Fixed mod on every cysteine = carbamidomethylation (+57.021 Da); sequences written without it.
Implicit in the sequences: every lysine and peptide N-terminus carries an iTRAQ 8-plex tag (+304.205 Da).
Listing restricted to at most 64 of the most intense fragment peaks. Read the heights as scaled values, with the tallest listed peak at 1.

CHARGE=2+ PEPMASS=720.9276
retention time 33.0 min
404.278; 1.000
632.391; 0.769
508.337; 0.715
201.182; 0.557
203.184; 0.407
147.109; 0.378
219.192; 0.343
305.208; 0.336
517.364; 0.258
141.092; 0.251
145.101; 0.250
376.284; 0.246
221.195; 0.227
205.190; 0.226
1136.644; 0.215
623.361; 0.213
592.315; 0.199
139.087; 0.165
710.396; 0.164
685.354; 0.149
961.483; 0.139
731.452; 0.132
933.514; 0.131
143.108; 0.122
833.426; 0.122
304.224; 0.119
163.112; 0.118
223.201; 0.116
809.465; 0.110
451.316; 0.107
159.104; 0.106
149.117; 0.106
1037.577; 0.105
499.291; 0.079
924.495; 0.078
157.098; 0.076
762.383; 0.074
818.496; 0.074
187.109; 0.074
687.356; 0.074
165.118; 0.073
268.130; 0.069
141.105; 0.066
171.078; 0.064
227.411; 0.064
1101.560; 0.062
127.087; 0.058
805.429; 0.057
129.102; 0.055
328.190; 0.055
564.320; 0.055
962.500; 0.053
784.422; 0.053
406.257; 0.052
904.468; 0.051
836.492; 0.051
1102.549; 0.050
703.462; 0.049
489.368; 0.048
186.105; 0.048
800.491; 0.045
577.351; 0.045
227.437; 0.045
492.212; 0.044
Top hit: VIDVSN(+0.98)GK
Est. probability: 99%
Modifications: deamidation on N6
Molecular formula: C49[13C]14H109N15[15N]2O20
Calculated mass: 1439.8445 Da
Share of listed intensity explained: 41%
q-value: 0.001
Neutral mass: 1439.841 Da
Order taken from the database: none
Interpreted peaks: VS internal = 187.109, a1 = 376.284, b1 = 404.278, y1 = 451.316, a2 = 489.368, y2 = 508.337, b2 = 517.364, y3 = 623.361, b3 = 632.391, a4 = 703.462, y4 = 710.396, b4 = 731.452, b5-H2O = 800.491, y5 = 809.465, b5 = 818.496, y6 = 924.495, b6 = 933.514, y7 = 1037.577

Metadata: The material is from Capra hircus. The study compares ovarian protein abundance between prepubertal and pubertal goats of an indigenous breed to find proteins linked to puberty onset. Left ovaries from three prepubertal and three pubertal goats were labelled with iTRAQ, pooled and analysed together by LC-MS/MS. Experimental condition: strain: Anhui white goat; material: ovary; itraq mix: prepubertal and pubertal ovaries. Cleavage enzyme: trypsin. The experiment used Q Exactive HF as its mass spectrometer.